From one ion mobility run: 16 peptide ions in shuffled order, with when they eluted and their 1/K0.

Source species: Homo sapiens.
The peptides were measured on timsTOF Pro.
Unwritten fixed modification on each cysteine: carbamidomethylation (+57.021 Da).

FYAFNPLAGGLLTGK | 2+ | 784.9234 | 90.0 min | 1.064
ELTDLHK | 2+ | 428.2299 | 18.8 min | 0.802
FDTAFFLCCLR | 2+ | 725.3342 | 87.3 min | 0.989
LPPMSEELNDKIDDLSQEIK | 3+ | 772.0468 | 77.9 min | 0.947
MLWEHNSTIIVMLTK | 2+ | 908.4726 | 77.8 min | 1.189
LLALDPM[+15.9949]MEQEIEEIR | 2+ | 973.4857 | 86.6 min | 1.193
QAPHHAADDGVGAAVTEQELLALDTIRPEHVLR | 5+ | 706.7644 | 73.8 min | 0.972
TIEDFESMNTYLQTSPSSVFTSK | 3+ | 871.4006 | 85.9 min | 0.980
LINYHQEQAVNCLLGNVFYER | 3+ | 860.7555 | 80.3 min | 0.980
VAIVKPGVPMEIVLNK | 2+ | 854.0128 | 67.7 min | 1.144
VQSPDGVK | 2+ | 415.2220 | 15.1 min | 0.762
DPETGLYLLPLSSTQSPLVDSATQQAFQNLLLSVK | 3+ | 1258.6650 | 112.8 min | 1.216
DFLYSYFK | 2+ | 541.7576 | 73.8 min | 0.893
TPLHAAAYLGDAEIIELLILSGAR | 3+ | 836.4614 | 107.2 min | 1.004
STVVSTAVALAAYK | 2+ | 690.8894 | 64.0 min | 1.065
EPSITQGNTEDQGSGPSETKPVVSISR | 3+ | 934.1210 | 44.9 min | 1.011